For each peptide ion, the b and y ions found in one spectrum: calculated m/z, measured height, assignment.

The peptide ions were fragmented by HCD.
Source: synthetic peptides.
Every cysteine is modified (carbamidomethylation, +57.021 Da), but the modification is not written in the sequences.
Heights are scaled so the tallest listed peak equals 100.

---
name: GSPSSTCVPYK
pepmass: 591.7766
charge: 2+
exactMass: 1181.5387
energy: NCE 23
masses: [1038.492,941.440,854.408,776.324,767.376,666.328,563.266,519.750,517.225,506.297,416.178,407.229,329.146,310.176,147.113,145.061]
heights: [4,5,7,1,3,2,1,100,1,1,1,5,1,1,1,2]
ann: ["y9","y8","y7","b8","y6","y5","y10^2","y9^2","b6","y4","b5","y3","b4","y2","y1","b2"]

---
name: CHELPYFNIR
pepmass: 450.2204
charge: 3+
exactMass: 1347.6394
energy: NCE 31
masses: [809.430,800.340,712.378,637.276,549.314,540.224,427.139,405.219,402.246,319.142,298.097,288.203,275.161,270.615,175.119]
heights: [7,11,35,16,100,81,48,6,47,5,26,9,4,2,15]
ann: ["y6","b6","y5","b5","y4","b4","b3","y6^2","y3","b5^2","b2","y2","y4^2","b4^2","y1"]

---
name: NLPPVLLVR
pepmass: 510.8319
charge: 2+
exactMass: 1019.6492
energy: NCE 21
masses: [793.529,747.476,696.477,634.392,599.424,500.355,453.810,422.240,397.268,387.271,348.742,325.187,274.187,228.134,175.119]
heights: [24,1,3,1,1,1,1,1,100,1,1,2,1,9,1]
ann: ["y7","b7","y6","b6","y5","y4","y8^2","b4","y7^2","y3","y6^2","b3","y2","b2","y1"]

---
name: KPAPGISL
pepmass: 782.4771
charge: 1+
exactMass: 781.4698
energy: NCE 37
masses: [654.382,651.382,564.350,557.329,486.292,451.266,394.245,332.218,297.192,226.155,219.134,132.102]
heights: [5,5,12,9,100,5,3,5,32,15,21,2]
ann: ["y7","b7","b6","y6","y5","b5","b4","y3","b3","b2","y2","y1"]

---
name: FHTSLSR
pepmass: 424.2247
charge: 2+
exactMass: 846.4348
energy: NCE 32
masses: [700.374,563.315,462.267,386.182,375.235,350.690,285.135,262.151,175.119]
heights: [5,100,25,4,3,36,64,2,8]
ann: ["y6","y5","y4","b3","y3","y6^2","b2","y2","y1"]

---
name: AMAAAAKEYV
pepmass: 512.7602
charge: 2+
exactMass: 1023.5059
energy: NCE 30
masses: [907.434,822.436,751.398,744.371,680.361,609.324,538.287,416.196,345.159,281.150,274.122,203.085,118.086]
heights: [16,96,48,23,50,34,20,8,16,6,59,100,25]
ann: ["b9","y8","y7","b8","y6","y5","y4","b5","b4","y2","b3","b2","y1"]

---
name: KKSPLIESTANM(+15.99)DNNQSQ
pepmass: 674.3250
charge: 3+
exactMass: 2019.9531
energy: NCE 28
masses: [1169.652,1055.609,1037.395,984.572,966.358,937.949,894.433,883.525,830.404,796.493,773.383,716.361,705.280,667.450,658.848,554.366,528.308,492.790,476.210,442.266,398.750,362.167,344.229,334.229,277.687,257.197,234.108,147.076,129.102]
heights: [1,3,1,2,1,26,42,3,21,9,9,9,1,15,6,8,7,5,1,4,7,3,5,6,2,5,81,100,6]
ann: ["b11","b10","y9","b9","y8","b17^2","b16^2","b8","b15^2","b7","b14^2","b13^2","y6","b6","b12^2","b5","b10^2","b9^2","y4","b8^2","b7^2","y3","b3","b6^2","b5^2","b2","y2","y1","b2^2"]

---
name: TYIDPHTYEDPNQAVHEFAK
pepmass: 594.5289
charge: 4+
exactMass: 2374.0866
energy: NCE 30
masses: [1384.649,1255.607,1140.580,1043.527,941.940,929.484,893.413,824.884,801.425,774.360,758.687,730.388,727.341,704.332,692.828,666.638,631.320,628.307,628.295,618.264,595.945,590.282,570.793,522.267,494.261,493.229,465.246,401.216,378.202,365.698,365.218,316.164,265.118,218.150,147.113]
heights: [1,2,8,5,8,14,7,25,29,14,6,31,2,19,6,8,33,100,100,4,21,16,65,5,11,14,2,4,2,4,11,8,65,6,15]
ann: ["y12","y11","y10","y9","y16^2","y8","y15^2","y14^2","y7","y13^2","y19^3","y6","b6","y18^3","y12^2","y17^3","y5","y11^2","y16^3","b10^2","y15^3","b5","y10^2","y9^2","y4","b4","y8^2","y7^2","b3","y6^2","y3","y5^2","b2","y2","y1"]

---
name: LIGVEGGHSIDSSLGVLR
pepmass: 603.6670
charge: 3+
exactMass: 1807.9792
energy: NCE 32
masses: [1297.686,1183.643,1046.584,959.552,848.455,846.468,791.913,763.410,763.402,731.441,713.868,649.347,644.409,620.836,592.325,557.377,444.293,288.203,284.197,227.175,175.119]
heights: [4,2,16,10,17,13,100,8,8,9,22,16,4,2,10,4,9,4,9,22,10]
ann: ["y13","y11","y10","y9","y17^2","y8","y16^2","b8","y15^2","y7","y14^2","y13^2","y6","y12^2","y11^2","y5","y4","y2","b3","b2","y1"]

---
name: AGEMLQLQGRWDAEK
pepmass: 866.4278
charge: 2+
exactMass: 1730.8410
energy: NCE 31
masses: [1585.743,1456.700,1385.663,1343.707,1270.636,1230.623,1102.564,1084.557,989.480,861.421,830.909,802.398,743.376,737.877,672.357,648.299,630.292,615.815,502.233,462.219,389.149,347.193,276.155,258.108,147.113,129.066]
heights: [16,18,49,50,8,75,100,36,75,77,7,24,9,43,22,11,24,8,31,17,53,43,23,91,50,8]
ann: ["b14","b13","b12","y11","b11","y10","y9","b10","y8","y7","y14^2","y13^2","b7","y12^2","y11^2","y5","b6","y10^2","b5","y4","b4","y3","y2","b3","y1","b2"]

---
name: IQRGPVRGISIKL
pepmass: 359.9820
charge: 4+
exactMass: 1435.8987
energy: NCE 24
masses: [630.419,589.362,532.820,520.335,491.824,489.304,460.313,443.298,441.945,435.942,432.762,404.251,399.259,398.251,393.763,373.281,355.549,347.226,328.218,260.197,242.150,230.660,228.140,199.629,132.102]
heights: [1,4,24,1,1,1,1,1,100,5,1,6,8,1,1,1,1,1,1,3,1,1,1,1,6]
ann: ["y6","b11^2","b10^2","y10^2","y9^2","b9^2","y4","y8^2","y12^3","b12^3","b8^2","b7^2","y11^3","b3","y7^2","y3","b10^3","y10^3","y9^3","y2","b2","y4^2","b4^2","b3^2","y1"]